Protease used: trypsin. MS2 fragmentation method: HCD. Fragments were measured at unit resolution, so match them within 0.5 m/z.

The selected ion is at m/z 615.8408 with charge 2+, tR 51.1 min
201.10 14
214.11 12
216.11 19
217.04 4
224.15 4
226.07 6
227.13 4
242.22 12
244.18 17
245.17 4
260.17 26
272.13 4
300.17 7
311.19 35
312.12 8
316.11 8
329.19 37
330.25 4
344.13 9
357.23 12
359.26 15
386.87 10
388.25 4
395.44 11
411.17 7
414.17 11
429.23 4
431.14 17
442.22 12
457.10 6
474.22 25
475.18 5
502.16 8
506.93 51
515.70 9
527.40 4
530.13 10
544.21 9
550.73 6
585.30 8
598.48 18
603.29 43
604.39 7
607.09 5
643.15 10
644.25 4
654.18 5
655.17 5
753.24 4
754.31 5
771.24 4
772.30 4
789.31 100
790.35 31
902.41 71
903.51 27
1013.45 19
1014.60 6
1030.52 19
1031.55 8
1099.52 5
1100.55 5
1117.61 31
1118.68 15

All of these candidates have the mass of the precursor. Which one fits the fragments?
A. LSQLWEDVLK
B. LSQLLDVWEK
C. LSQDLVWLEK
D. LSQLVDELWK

A
The matched b and y ions number 13 for A, 9 for B, 6 for C and 9 for D.

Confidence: high, 99%
Identified fragments: {"y6": 789.31, "y7": 902.41, "y8-H2O^2+": 506.93, "y5": 603.29, "b3": 329.19, "b3-H2O": 311.19, "y6 isotope": 790.35, "y9": 1117.61, "y7 isotope": 903.51, "y2": 260.17, "y4": 474.22, "y8-NH3": 1013.45, "y8": 1030.52, "y3": 359.26, "y9 isotope": 1118.68, "b2": 201.10, "b4": 442.22, "y2-H2O": 242.22, "a4": 414.17, "y6^2+": 395.44, "y8^2+": 515.70, "y8 isotope": 1031.55, "y5-H2O": 585.30, "y5 isotope": 604.39, "y8-NH3 isotope": 1014.60, "y4 isotope": 475.18, "y9-H2O": 1099.52, "y6-NH3": 772.30}